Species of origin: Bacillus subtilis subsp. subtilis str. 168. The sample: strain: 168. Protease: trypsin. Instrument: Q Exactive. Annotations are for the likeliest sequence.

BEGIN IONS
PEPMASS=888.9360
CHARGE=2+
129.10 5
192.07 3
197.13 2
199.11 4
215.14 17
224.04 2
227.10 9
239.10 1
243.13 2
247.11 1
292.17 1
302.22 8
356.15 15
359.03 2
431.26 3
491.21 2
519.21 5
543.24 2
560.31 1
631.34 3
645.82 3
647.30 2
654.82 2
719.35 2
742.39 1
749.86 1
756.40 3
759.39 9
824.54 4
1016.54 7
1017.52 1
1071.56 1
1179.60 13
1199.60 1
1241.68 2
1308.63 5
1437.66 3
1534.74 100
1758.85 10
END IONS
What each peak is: y_2 = 302.22; y_3 = 431.26; y_4 = 560.31; y_5 = 631.34; y_6 = 759.39; y_8 = 1016.54; y_9 = 1179.60; y_10 = 1308.63; y_10^2 = 654.82; y_11 = 1437.66; y_11^2 = 719.35; y_12 = 1534.74; b_2 = 243.13; y_10-18^2 = 645.82; a_2 = 215.14; internal-PE-28 = 199.11; internal-PE = 227.10; internal-YK = 292.17; internal-PEE = 356.15; internal-PEEY = 519.21; internal-PEEYK = 647.30
Putative peptide: EIPEEYKEQAEELR(me), tentative, 45%; or EIPEEYKEQAEE(me)LR, tentative, 40%; or other, speculative, 15%
Precursor neutral mass: 1775.857 Da